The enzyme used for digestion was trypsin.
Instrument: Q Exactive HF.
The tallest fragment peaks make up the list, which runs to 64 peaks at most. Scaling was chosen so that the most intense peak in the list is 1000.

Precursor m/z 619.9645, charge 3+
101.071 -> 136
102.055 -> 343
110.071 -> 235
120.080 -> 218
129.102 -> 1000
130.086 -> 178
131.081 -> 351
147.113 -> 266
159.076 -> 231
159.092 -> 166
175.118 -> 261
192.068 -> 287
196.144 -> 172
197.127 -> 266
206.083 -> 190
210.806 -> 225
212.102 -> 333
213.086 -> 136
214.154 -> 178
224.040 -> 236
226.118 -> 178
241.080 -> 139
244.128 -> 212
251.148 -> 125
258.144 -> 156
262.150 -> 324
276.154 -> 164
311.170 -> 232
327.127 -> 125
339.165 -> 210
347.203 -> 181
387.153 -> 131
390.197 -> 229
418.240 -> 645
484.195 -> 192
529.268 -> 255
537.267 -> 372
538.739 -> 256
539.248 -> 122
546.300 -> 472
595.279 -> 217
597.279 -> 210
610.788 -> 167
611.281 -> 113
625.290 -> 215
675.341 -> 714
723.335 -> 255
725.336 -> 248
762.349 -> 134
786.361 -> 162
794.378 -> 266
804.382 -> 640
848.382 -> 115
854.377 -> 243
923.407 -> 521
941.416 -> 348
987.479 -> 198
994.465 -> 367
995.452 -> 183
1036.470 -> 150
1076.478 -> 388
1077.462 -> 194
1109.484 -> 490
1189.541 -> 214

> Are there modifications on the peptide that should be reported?
None.

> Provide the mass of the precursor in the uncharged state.
Evaluating 3 × (m/z − 1.00728) gives 1856.872 Da.

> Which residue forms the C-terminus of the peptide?
R, arginine.

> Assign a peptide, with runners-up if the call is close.
SAGMHLQESLEEQGVSR
Est. probability: 99%

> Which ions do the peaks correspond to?
Imm-Q 101.071, Imm-E 102.055, Imm-H 110.071, a2 131.081, b2 159.076, y1 175.118, int. GVS-H2O 226.118, int. GVS 244.128, y2 262.150, int. EEQ 387.153, y4 418.240, b5 484.195, y5-NH3 529.268, y5 546.300, b6 597.279, y6 675.341, b7 725.336, y7 804.382, b8 854.377, b9-H2O 923.407, b9 941.416, y9-NH3 987.479

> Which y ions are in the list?
y1, y2, y4, y5, y6 and y7.

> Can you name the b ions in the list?
b2, b5, b6, b7, b8 and b9.

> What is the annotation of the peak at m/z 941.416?
mz=941.416; ion=b9; description=the first 9 residues (SAGMHLQES), charge 1+